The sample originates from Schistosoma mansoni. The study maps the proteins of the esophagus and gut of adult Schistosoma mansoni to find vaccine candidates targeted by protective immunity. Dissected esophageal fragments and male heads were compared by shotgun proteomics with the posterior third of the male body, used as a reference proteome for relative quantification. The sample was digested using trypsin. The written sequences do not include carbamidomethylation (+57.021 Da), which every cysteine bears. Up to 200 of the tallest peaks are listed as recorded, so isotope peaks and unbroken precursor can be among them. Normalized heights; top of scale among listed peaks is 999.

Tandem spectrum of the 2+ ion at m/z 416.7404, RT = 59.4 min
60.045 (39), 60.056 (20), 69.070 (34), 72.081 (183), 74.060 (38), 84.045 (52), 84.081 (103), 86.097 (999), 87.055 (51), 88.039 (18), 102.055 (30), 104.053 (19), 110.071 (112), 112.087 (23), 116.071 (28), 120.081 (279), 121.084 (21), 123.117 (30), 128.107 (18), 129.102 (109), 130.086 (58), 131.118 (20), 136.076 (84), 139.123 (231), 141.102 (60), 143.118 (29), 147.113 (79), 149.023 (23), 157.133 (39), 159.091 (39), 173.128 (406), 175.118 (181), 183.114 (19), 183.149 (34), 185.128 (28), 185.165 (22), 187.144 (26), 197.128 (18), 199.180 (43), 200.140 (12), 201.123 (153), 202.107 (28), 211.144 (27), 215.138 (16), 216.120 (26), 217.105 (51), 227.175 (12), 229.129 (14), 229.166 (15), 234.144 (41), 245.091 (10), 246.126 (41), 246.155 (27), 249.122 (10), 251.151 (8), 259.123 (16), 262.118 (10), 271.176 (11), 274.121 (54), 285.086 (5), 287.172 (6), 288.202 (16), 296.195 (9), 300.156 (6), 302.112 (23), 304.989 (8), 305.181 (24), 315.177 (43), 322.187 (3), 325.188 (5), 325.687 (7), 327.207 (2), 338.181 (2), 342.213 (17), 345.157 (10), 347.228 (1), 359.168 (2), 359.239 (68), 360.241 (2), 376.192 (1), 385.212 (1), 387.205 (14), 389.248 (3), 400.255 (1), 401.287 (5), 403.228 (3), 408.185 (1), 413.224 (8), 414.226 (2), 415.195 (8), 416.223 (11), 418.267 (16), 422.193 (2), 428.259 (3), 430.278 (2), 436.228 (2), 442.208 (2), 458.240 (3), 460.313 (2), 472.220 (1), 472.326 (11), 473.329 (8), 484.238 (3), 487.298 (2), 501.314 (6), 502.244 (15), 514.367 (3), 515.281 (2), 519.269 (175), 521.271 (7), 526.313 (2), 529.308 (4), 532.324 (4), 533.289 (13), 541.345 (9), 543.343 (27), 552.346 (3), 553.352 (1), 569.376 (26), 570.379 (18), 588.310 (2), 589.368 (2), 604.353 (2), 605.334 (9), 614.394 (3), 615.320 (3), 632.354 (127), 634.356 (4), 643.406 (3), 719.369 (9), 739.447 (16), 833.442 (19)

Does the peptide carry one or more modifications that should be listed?
None.

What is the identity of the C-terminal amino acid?
Arginine (R).

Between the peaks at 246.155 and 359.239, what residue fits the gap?
Observed difference: 113.084. Matching residue: leucine or isoleucine (L/I). Residue mass: 113.084.

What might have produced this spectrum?
SLICLAR
Probability: 95%

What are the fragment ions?
y1 175.118, y2 246.155, y3 359.239, y4 519.269, y5 632.354, b2 201.123, y2-NH3 229.129, y3-NH3 342.213, y4-NH3 502.244, b2-H2O 183.114, b3-H2O 296.195, a1 60.045, a2 173.128, internal LA-CO 157.133, internal LA 185.128, internal LI-CO 199.180, internal LI 227.175, internal IC-CO 246.126, internal IC 274.121, internal CLA 345.157, internal LIC 387.205, internal ICLA 458.240, imm. L/I 86.097, imm. R-NH3 112.087, y3 isotope 360.241

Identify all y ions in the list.
y1, y2, y3, y4 and y5.

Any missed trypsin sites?
None were missed.

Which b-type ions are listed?
b2.